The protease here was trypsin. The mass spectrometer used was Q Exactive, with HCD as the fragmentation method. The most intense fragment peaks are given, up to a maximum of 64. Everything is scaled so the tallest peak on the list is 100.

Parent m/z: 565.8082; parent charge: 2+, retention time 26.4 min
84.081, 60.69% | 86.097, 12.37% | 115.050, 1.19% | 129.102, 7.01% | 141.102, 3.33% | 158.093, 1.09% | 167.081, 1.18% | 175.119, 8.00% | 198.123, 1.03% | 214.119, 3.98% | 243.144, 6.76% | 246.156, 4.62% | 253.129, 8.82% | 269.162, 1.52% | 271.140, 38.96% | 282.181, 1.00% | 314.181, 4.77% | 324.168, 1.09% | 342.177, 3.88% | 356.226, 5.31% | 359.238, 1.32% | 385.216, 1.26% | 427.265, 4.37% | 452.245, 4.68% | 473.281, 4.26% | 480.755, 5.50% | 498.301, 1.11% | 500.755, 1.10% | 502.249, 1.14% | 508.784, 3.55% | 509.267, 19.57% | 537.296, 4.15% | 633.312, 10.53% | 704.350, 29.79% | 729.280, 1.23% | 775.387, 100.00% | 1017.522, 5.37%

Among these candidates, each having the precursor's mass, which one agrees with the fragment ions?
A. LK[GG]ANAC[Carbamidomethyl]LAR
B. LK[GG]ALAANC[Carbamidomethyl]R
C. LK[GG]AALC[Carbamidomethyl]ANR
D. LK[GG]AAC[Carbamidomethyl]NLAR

D, sequence LK[GG]AAC[Carbamidomethyl]NLAR. b and y ions with a match: 9 for A, 7 for B, 9 for C and 12 for D.

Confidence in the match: 99%
Fragment ions:
- y7, 775.387
- y6, 704.350
- y8^2, 509.267
- immonium L/I, 86.097
- y5, 633.312
- y1, 175.119
- y8, 1017.522
- b2, 356.226
- int K[GG]A, 314.181
- y2, 246.156
- b3, 427.265
- y4, 473.281
- y3, 359.238
- int K[GG]AA, 385.216
- b4, 498.301
- y8-NH3^2, 500.755
- y1-NH3, 158.093